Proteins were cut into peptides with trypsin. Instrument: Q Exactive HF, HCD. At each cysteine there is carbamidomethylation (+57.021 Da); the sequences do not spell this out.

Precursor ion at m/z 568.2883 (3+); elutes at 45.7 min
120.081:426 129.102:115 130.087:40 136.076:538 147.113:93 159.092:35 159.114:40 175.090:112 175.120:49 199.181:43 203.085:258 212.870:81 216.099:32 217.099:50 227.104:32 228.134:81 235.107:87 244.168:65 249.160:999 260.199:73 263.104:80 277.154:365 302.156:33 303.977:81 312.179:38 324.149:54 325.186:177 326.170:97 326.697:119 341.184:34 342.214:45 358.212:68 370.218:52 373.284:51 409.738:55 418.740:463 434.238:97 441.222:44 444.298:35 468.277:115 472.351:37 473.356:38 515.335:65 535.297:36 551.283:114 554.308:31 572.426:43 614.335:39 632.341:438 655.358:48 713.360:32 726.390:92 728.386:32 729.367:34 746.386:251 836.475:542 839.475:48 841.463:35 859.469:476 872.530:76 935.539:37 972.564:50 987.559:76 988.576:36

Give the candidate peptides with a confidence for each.
* ECYLAMVPSHAVVAR (good)

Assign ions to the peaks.
836.475 = y8 | 136.076 = imm Y | 418.740 = y8 2+ | 326.697 = y6 2+ | 468.277 = y9 2+ | 515.335 = y5 | 409.738 = y8-H2O 2+ | 370.218 = y7 2+ | 175.120 = y1 | 935.539 = y9 | 444.298 = y4 | 302.156 = int(AMV)

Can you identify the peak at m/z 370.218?
The identity of the m/z 370.218 peak is y7 2+: the last 7 residues (SHAVVAR), charge 2+.

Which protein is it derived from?
Serotransferrin (TF, Q29443, Bos taurus), residues 263 to 277.

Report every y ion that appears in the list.
y1, y4, y5, y6, y7, y8 and y9.